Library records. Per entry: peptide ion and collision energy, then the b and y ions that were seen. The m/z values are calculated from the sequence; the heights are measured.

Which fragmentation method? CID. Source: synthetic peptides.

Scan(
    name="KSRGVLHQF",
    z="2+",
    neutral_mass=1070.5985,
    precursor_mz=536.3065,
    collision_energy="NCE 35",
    msms=[(166.086, 2, "y1"), (215.132, 1, "b4^2"), (216.134, 1, "b2"), (294.145, 8, "y2"), (321.208, 1, "b6^2"), (322.182, 1, "y5^2"), (372.235, 3, "b3"), (389.738, 22, "b7^2"), (428.743, 4, "y7^2"), (429.257, 4, "b4"), (431.204, 14, "y3"), (453.767, 100, "b8^2"), (472.259, 13, "y8^2"), (544.288, 1, "y4"), (641.409, 12, "b6"), (643.356, 1, "y5"), (700.378, 3, "y6"), (778.468, 38, "b7"), (856.479, 1, "y7"), (906.527, 1, "b8"), (943.511, 3, "y8")]
)

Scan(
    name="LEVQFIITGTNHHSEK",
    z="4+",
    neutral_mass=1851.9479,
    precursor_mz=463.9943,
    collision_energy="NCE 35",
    msms=[(147.113, 1, "y1"), (213.107, 1, "y5^3"), (243.134, 4, "b2"), (250.627, 1, "y4^2"), (276.155, 1, "y2"), (303.811, 1, "y8^3"), (319.156, 1, "y5^2"), (337.493, 5, "y9^3"), (342.202, 1, "b3"), (363.187, 1, "y3"), (375.188, 18, "y10^3"), (412.883, 3, "y11^3"), (426.702, 2, "y7^2"), (455.212, 21, "y8^2"), (470.261, 2, "b4"), (497.597, 2, "b13^3"), (500.246, 1, "y4"), (504.592, 1, "y13^3"), (505.736, 47, "y9^2"), (526.607, 1, "b14^3"), (537.614, 12, "y14^3"), (562.278, 100, "y10^2"), (569.621, 1, "b15^3"), (617.329, 27, "b5"), (637.305, 1, "y5"), (692.354, 3, "y12^2"), (730.413, 14, "b6"), (751.348, 1, "y6"), (756.384, 1, "y13^2"), (843.497, 2, "b7"), (852.396, 1, "y7"), (853.928, 1, "b15^2"), (870.439, 1, "y15^2"), (909.417, 1, "y8"), (944.545, 1, "b8"), (1001.567, 1, "b9")]
)

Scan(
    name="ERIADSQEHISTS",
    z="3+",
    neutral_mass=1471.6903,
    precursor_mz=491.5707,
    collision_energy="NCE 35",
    msms=[(200.121, 1, "b3^2"), (207.098, 4, "y2"), (286.151, 1, "b2"), (293.153, 1, "b5^2"), (294.130, 1, "y3"), (336.669, 1, "b6^2"), (337.161, 1, "y6^2"), (399.235, 1, "b3"), (400.698, 4, "b7^2"), (401.190, 4, "y7^2"), (407.214, 2, "y4"), (444.707, 11, "y8^2"), (465.220, 5, "b8^2"), (470.272, 5, "b4"), (502.220, 1, "y9^2"), (533.749, 6, "b9^2"), (537.739, 1, "y10^2"), (544.273, 1, "y5"), (585.299, 3, "b5"), (590.291, 10, "b10^2"), (594.281, 1, "y11^2"), (633.807, 34, "b11^2"), (672.331, 1, "b6"), (673.315, 4, "y6"), (684.331, 100, "b12^2"), (800.390, 1, "b7"), (801.374, 1, "y7"), (888.406, 1, "y8"), (929.432, 1, "b8"), (1003.433, 1, "y9"), (1074.470, 1, "y10")]
)

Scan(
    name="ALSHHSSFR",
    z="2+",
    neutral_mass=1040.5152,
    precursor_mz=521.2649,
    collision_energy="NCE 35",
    msms=[(175.119, 3, "y1"), (185.128, 3, "b2"), (272.160, 4, "b3"), (317.159, 8, "y5^2"), (322.187, 6, "y2"), (385.688, 57, "y6^2"), (409.219, 33, "y3"), (429.204, 100, "y7^2"), (434.209, 1, "b8^2"), (485.746, 21, "y8^2"), (496.251, 48, "y4"), (546.278, 15, "b5"), (633.310, 94, "y5"), (720.342, 1, "b7"), (770.369, 18, "y6"), (857.401, 27, "y7"), (867.411, 5, "b8"), (970.485, 1, "y8")]
)

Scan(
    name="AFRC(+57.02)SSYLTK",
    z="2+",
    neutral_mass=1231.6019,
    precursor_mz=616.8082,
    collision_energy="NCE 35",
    msms=[(219.113, 1, "b2"), (248.160, 22, "y2"), (311.642, 1, "b5^2"), (355.158, 3, "b6^2"), (361.245, 9, "y3"), (375.214, 7, "b3"), (429.705, 4, "y7^2"), (436.690, 7, "b7^2"), (493.232, 7, "b8^2"), (507.755, 6, "y8^2"), (524.308, 7, "y4"), (535.245, 4, "b4"), (543.755, 14, "b9^2"), (581.290, 5, "y9^2"), (611.340, 2, "y5"), (622.277, 1, "b5"), (698.372, 4, "y6"), (709.309, 8, "b6"), (858.403, 12, "y7"), (872.372, 39, "b7"), (985.456, 100, "b8"), (1014.504, 1, "y8"), (1086.504, 62, "b9")]
)

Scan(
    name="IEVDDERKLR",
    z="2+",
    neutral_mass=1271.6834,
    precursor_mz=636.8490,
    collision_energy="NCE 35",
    msms=[(243.134, 10, "b2"), (288.203, 5, "y2"), (342.202, 21, "b3"), (351.224, 61, "y5^2"), (408.738, 66, "y6^2"), (416.298, 13, "y3"), (457.229, 4, "b4"), (466.251, 5, "y7^2"), (493.251, 1, "b8^2"), (515.786, 100, "y8^2"), (549.793, 3, "b9^2"), (572.256, 25, "b5"), (572.399, 25, "y4"), (580.307, 9, "y9^2"), (701.299, 21, "b6"), (701.442, 21, "y5"), (816.469, 3, "y6"), (857.400, 11, "b7"), (931.496, 2, "y7"), (985.495, 5, "b8"), (1030.564, 2, "y8"), (1098.579, 14, "b9"), (1159.607, 1, "y9")]
)

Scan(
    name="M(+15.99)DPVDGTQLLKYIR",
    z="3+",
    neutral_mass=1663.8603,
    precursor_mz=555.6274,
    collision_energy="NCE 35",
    msms=[(175.119, 1, "y1"), (226.137, 1, "y3^2"), (263.070, 18, "b2"), (288.203, 1, "y2"), (290.184, 1, "y4^2"), (346.726, 1, "y5^2"), (360.122, 1, "b3"), (403.268, 1, "y6^2"), (451.266, 2, "y3"), (459.191, 2, "b4"), (467.298, 1, "y7^2"), (517.821, 1, "y8^2"), (546.332, 16, "y9^2"), (574.218, 2, "b5"), (579.361, 2, "y4"), (603.846, 13, "y10^2"), (631.239, 1, "b6"), (653.380, 5, "y11^2"), (689.340, 1, "b12^2"), (692.445, 3, "y5"), (701.906, 100, "y12^2"), (732.287, 1, "b7"), (745.882, 1, "b13^2"), (759.420, 10, "y13^2"), (805.529, 1, "y6"), (860.345, 1, "b8"), (933.588, 1, "y7"), (973.430, 1, "b9"), (1034.636, 1, "y8"), (1086.514, 1, "b10"), (1091.657, 1, "y9"), (1206.684, 1, "y10"), (1214.609, 1, "b11")]
)

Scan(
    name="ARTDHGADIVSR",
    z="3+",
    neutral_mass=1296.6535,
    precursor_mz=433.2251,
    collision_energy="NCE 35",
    msms=[(165.100, 1, "b3^2"), (175.119, 4, "y1"), (181.113, 1, "y3^2"), (222.614, 1, "b4^2"), (228.146, 2, "b2"), (237.655, 1, "y4^2"), (262.151, 9, "y2"), (291.143, 37, "b5^2"), (295.169, 1, "y5^2"), (319.654, 66, "b6^2"), (329.193, 2, "b3"), (330.687, 1, "y6^2"), (355.172, 35, "b7^2"), (359.198, 2, "y7^2"), (361.219, 38, "y3"), (412.686, 100, "b8^2"), (427.728, 27, "y8^2"), (444.220, 15, "b4"), (469.228, 17, "b9^2"), (474.303, 34, "y4"), (485.241, 1, "y9^2"), (518.762, 3, "b10^2"), (535.765, 3, "y10^2"), (562.278, 2, "b11^2"), (581.279, 17, "b5"), (589.330, 53, "y5"), (613.815, 1, "y11^2"), (638.300, 1, "b6"), (660.367, 18, "y6"), (709.338, 1, "b7"), (717.389, 36, "y7"), (824.365, 3, "b8"), (854.448, 1, "y8"), (937.449, 1, "b9")]
)